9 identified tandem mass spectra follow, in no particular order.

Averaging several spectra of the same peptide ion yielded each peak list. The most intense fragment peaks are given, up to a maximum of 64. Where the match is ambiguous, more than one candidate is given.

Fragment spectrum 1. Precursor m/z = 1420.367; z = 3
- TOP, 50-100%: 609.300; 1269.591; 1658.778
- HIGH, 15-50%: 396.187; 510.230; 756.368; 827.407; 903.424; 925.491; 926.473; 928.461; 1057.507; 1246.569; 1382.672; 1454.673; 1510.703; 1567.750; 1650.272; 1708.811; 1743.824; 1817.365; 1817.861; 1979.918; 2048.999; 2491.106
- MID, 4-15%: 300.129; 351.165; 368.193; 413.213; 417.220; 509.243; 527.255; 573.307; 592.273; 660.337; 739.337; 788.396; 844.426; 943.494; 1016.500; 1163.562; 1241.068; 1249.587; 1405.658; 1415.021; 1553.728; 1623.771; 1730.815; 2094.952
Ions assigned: 928.461 -> y7+; 1057.507 -> y8+ +E; 1269.591 -> y10+ +PD; 1382.672 -> y11+ +I; 1510.703 -> y13+ +GA; 1567.750 -> y14+ +G; 1730.815 -> y15+ +Y; 2491.106 -> y21+; 1658.778 -> y29++; 1743.824 -> y31++ +AV; 1817.365 -> y32++ +F; 300.129 -> b3+ +QNG; 413.213 -> b4+ +L; 527.255 -> b5+ +N; 844.426 -> b8+ +VFA; 943.494 -> b9+ +V; 1650.272 -> y29-NH3++; 396.187 -> b4-NH3+; 509.243 -> b5-H2O+; 510.230 -> b5-NH3+; 609.300 -> b6-NH3+; 756.368 -> b7-NH3+; 827.407 -> b8-NH3+; 925.491 -> b9-H2O+; 926.473 -> b9-NH3+; 1817.861 -> y32++ iso1
Peptide: QNGLNVFAVPTVLLSNTPHYDTFYGGAIPDEWFSGYLR (prob. 90%)
Modified residues: none | Chemical formula: C199H284N48O57 | Bond coverage: 15 of 37 | Source protein: Pyridoxine/pyridoxal/pyridoxamine kinase (pdxK, P40191) | Residues the ladder does not order: Q1-G3, P10-T17, P18-F23, G26-A27, P29-D30, W32-R38

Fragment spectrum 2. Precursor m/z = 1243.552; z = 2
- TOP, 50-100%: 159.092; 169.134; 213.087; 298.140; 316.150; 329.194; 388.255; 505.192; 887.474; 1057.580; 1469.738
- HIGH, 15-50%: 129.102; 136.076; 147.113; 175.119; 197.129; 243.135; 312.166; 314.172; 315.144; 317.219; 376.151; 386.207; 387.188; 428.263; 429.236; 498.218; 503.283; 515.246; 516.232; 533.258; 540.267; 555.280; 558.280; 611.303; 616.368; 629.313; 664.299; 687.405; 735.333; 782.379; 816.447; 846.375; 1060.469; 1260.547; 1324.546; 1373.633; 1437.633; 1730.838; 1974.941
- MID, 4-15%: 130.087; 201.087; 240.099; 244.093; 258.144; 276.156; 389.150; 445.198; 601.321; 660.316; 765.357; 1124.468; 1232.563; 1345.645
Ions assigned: 147.113 -> y1+ +K; 276.156 -> y2+ +E; 533.258 -> y4+ +EQ; 664.299 -> y5+ +M; 735.333 -> y6+ +A; 660.316 -> b5+; 846.375 -> b7+ +AD; 1124.468 -> b9+ +YD; 1324.546 -> b11+ +AE; 1437.633 -> b12+ +L; 129.102 -> y1-H2O+; 130.087 -> y1-NH3+; 258.144 -> y2-H2O+; 386.207 -> y3-H2O+; 387.188 -> y3-NH3+; 515.246 -> y4-H2O+; 516.232 -> y4-NH3+; 782.379 -> b7-CH4SO+; 1060.469 -> b9-CH4SO+; 1260.547 -> b11-CH4SO+; 1373.633 -> b12-CH4SO+; 314.172 -> internal AEL; 389.150 -> internal MEQ; 136.076 -> immonium Y; 159.092 -> immonium W
Peptide: REM(+15.99)NIADYDAELWQAMEQEK (prob. 99%)
Modified residues: oxidation on M3 | Chemical formula: C105H160N28O38S2 | Bond coverage: 10 of 19 | Source protein: Serine hydroxymethyltransferase (glyA, P0A825) | Residues the ladder does not order: R1-I5, A6-D7, Y8-D9, A10-E11, W13-Q14, E17-Q18

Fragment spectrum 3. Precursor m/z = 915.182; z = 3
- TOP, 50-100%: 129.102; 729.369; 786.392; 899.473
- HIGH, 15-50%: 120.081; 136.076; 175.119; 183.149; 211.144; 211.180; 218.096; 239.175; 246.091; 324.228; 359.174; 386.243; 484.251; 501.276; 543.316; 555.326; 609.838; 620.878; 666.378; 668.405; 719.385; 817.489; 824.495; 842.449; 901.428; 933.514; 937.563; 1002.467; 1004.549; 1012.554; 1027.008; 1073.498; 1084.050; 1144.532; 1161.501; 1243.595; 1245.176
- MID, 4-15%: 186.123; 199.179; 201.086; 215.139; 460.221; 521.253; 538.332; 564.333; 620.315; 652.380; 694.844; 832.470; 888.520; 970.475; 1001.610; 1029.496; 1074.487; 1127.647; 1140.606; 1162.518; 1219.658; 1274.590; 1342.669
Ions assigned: 175.119 -> y1+ +R; 729.369 -> y6+; 842.449 -> y7+ +L; 899.473 -> y8+ +G; 1012.554 -> y9+ +L; 211.144 -> b2+ +PL; 324.228 -> b3+ +L; 817.489 -> b8+; 888.520 -> b9+ +A; 1001.610 -> b10+ +L; 609.838 -> b12++ +GC(+57.02); 666.378 -> b13++ +L; 183.149 -> a2+; 460.221 -> internal C(+57.02)LVS
Peptide: PLLVSHGIALGC(+57.02)LVSTILGLPAWAER (prob. 90%)
Modified residues: carbamidomethylation on C12 | Chemical formula: C126H207N33O33S | Bond coverage: 12 of 25 | Source protein: Probable phosphoglycerate mutase GpmB (gpmB, P0A7A2) | Residues the ladder does not order: P1-L2, V4-I8, G11-C12, V14-I17, P21-E25

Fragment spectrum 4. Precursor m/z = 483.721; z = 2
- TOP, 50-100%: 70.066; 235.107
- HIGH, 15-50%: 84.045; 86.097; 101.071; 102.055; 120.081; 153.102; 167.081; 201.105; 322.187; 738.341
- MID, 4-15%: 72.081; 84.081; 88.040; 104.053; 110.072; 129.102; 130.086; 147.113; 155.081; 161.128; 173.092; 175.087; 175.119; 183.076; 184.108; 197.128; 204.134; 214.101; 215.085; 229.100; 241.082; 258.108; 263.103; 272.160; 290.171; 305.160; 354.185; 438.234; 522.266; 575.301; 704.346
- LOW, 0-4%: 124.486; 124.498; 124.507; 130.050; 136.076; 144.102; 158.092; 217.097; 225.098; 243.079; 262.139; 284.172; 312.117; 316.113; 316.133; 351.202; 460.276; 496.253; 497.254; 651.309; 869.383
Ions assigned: 175.119 -> y1+ +R; 322.187 -> y2+ +F; 522.266 -> y4+ +AE; 651.309 -> y5+ +E; 738.341 -> y6+ +S; 869.383 -> y7+ +M; 229.100 -> b2+ +PM; 316.133 -> b3+ +S; 158.092 -> y1-NH3+; 305.160 -> y2-NH3+; 201.105 -> a2+; 70.066 -> immonium P; 84.045 -> immonium E-H2O; 102.055 -> immonium E; 104.053 -> immonium M; 120.081 -> immonium F
Peptide: PMSEAEFR (prob. 99%)
Modified residues: none | Chemical formula: C41H63N11O14S | Bond coverage: 6 of 7 | Source protein: Transaldolase A (talA, P0A867) | Residues the ladder does not order: A5-E6

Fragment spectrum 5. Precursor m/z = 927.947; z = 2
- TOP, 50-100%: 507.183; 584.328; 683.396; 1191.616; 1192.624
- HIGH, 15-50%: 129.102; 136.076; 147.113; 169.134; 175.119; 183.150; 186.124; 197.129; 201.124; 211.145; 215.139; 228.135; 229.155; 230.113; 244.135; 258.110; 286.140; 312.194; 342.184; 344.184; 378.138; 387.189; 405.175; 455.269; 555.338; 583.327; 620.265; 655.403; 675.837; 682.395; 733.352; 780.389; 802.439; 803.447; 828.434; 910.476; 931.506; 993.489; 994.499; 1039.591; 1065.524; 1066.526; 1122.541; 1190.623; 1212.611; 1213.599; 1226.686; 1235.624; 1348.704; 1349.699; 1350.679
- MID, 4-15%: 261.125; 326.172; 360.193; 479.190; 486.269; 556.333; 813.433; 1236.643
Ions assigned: 175.119 -> y1+ +R; 780.389 -> y6+; 993.489 -> y8+ +NV; 1122.541 -> y9+ +E; 1235.624 -> y10+ +I; 1348.704 -> y11+ +L; 378.138 -> b3+ +Q(-17.03)EH; 507.183 -> b4+ +E; 620.265 -> b5+ +L; 733.352 -> b6+ +I; 244.135 -> y2-H2O+; 486.269 -> y4-H2O+; 479.190 -> a4+; 994.499 -> y8+ iso1; 1236.643 -> y10+ iso1; 1349.699 -> y11+ iso1
Peptide: Q(-17.03)EHELIENVFELESR (prob. 99%)
Modified residues: cyclisation to pyroglutamate on Q1 | Chemical formula: C81H123N21O29 | Bond coverage: 7 of 14 | Source protein: Polyamine export protein (paeA, P0AE45) | Residues the ladder does not order: Q1-H3, N8-V9, F10-S14

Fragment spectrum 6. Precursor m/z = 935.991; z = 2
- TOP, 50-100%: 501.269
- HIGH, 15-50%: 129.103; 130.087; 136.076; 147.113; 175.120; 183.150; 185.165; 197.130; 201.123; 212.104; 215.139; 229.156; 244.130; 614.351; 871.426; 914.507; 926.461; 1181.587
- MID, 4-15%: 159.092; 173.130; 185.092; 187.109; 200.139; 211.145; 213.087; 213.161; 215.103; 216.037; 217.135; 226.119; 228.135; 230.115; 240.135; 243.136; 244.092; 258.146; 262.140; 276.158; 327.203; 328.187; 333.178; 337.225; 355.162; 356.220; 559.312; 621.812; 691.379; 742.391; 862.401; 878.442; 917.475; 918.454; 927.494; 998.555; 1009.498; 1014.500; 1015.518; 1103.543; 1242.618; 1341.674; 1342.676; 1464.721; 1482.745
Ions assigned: 147.113 -> y1+ +K; 276.158 -> y2+ +E; 1009.498 -> b9+; 1181.587 -> b11+ +TA; 1482.745 -> b14+ +LST; 129.103 -> y1-H2O+; 130.087 -> y1-NH3+; 258.146 -> y2-H2O+; 559.312 -> y5-H2O+; 1464.721 -> b14-H2O+; 927.494 -> precursor-NH3++
Peptide: Q(-17.03)DDIAVRIDTALSTIEK (prob. 90%)
Modified residues: cyclisation to pyroglutamate on Q1 | Chemical formula: C80H135N21O30 | Bond coverage: 5 of 16 | Residues the ladder does not order: Q1-D9, T10-A11, L12-T14

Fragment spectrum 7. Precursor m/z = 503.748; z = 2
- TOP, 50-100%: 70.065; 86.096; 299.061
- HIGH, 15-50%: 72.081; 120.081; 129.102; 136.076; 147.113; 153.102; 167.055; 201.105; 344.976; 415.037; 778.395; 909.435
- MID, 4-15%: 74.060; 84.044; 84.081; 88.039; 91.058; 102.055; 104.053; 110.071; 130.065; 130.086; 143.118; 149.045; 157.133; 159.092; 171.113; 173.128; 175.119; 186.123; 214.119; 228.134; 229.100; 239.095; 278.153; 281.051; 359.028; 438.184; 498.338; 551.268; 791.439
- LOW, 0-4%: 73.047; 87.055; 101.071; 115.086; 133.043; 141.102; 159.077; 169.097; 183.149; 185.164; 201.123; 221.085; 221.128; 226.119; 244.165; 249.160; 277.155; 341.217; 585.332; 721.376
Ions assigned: 147.113 -> y1+ +K; 278.153 -> y2+ +M; 438.184 -> y3+ +C(+57.02); 551.268 -> y4+ +L; 721.376 -> y6+ +GL; 778.395 -> y7+ +G; 909.435 -> y8+ +M; 229.100 -> b2+ +PM; 129.102 -> y1-H2O+; 130.086 -> y1-NH3+; 201.105 -> a2+; 228.134 -> internal GGL; 341.217 -> internal GGLL; 70.065 -> immonium P; 84.081 -> immonium K-NH3; 86.096 -> immonium L/I; 104.053 -> immonium M; 133.043 -> immonium C(cam)
Peptide: PMGGLLC(+57.02)MK (prob. 99%)
Modified residues: carbamidomethylation on C7 | Chemical formula: C42H75N11O11S3 | Bond coverage: 7 of 8 | Source protein: Tryptophanase (tnaA, P0A853) | Residues the ladder does not order: G4-L5

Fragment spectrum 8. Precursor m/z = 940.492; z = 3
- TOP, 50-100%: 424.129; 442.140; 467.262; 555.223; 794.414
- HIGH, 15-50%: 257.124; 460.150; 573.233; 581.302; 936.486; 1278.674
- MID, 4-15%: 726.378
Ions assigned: 257.124 -> y2+ +TH; 467.262 -> y4+ +PL; 581.302 -> y5+ +N; 794.414 -> y8+ +GGV; 936.486 -> y10+ +AA; 1278.674 -> y14+; 460.150 -> b4+; 573.233 -> b5+ +L; 442.140 -> b4-H2O+; 555.223 -> b5-H2O+
Peptide: Q(-17.03)C(+57.02)STLLNTIELATLGATLAAGGVNPLTH (prob. 90%)
Modified residues: cyclisation to pyroglutamate on Q1 and carbamidomethylation on C2 | Chemical formula: C122H203N33O41S | Bond coverage: 8 of 27 | Source protein: Glutaminase 1 (glsA1, P77454) | Residues the ladder does not order: Q1-T4, L6-L14, G15-L18, G21-V23, P25-L26, T27-H28

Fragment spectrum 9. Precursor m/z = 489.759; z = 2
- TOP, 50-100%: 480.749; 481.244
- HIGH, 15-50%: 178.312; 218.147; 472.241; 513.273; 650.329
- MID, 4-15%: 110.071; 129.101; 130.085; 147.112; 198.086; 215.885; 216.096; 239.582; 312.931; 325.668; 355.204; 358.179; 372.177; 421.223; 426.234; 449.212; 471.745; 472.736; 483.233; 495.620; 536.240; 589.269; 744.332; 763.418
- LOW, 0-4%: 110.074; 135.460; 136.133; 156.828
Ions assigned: 147.112 -> y1+ +K; 218.147 -> y2+ +A; 355.204 -> y3+ +H; 513.273 -> y5+ +SA; 650.329 -> y6+ +H; 325.668 -> y6++; 763.418 -> y7+ +I; 216.096 -> b2+ +QS; 129.101 -> y1-H2O+; 130.085 -> y1-NH3+; 198.086 -> b2-H2O+; 449.212 -> b4-NH3+; 536.240 -> b5-NH3+; 744.332 -> b7-NH3+; 372.177 -> b7-H2O++; 480.749 -> precursor-H2O++; 481.244 -> precursor-NH3++; 110.071 -> immonium H
Peptide: QSIHSAHAK (prob. 99%)
Modified residues: none | Chemical formula: C41H67N15O13 | Bond coverage: 6 of 8 | Source protein: 4-deoxy-L-threo-5-hexosulose-uronate ketol-isomerase (kduI, Q46938) | Residues the ladder does not order: Q1-S2, S5-A6

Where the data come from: Species of origin: Escherichia coli. The peptide ions were fragmented by HCD.